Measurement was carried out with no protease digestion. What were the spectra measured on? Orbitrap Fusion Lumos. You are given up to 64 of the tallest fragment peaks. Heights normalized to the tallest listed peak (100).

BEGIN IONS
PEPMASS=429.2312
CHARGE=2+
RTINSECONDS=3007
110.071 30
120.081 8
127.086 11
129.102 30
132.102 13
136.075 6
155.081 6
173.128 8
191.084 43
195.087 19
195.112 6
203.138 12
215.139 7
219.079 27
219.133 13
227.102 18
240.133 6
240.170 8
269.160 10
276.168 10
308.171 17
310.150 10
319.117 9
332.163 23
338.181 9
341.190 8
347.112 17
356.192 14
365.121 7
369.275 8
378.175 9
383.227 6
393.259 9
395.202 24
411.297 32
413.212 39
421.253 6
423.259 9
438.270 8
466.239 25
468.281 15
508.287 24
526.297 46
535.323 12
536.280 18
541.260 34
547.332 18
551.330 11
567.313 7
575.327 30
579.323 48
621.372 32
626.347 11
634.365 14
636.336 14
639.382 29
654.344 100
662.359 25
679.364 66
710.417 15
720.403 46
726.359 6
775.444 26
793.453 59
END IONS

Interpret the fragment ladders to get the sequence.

The precursor ion at m/z 429.2312 carries charge 2+, so its neutral mass is 856.448 Da.

Reading from the C-terminal end, the y series starts at water plus a proton (19.018):
y1 132.102: +113.084 = L/I
y2 219.133: +87.031 = S
y3 356.192: +137.059 = H
y4 413.212: +57.020 = G
y5 526.297: +113.085 = L/I
y6 639.382: +113.085 = L/I
y7 710.417: +71.035 = A
Step from the last y ion to MH+: 147.04 = M(+15.99)

The b ions, taken from the N-terminus, build up from a proton (1.007):
b2 219.079: +218.072 = a gap that could be A + M(+15.99), or M + S
b3 332.163: +113.084 = L/I
b? 726.359: +394.196 = an unread stretch
From the last b ion to the whole peptide (MH+, less water): 113.09 = L/I

M[Oxidation]ALLGHSL is the matched peptide, and its calculated mass is 856.448 Da. The mass differences alone cannot distinguish L from I.

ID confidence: 99%
Peak identities:
526.297	y5
191.084	a2
413.212	y4
621.372	y6-H2O
575.327	b6-CH4SO
110.071	immonium H
639.382	y6
219.079	b2
662.359	b7-CH4SO
508.287	y5-H2O
395.202	y4-H2O
332.163	b3
308.171	LGH internal
710.417	y7
356.192	y3
132.102	y1
219.133	y2
338.181	y3-H2O
438.270	b5-CH4SO
421.253	LLGH internal
726.359	b7
155.081	b2-CH4SO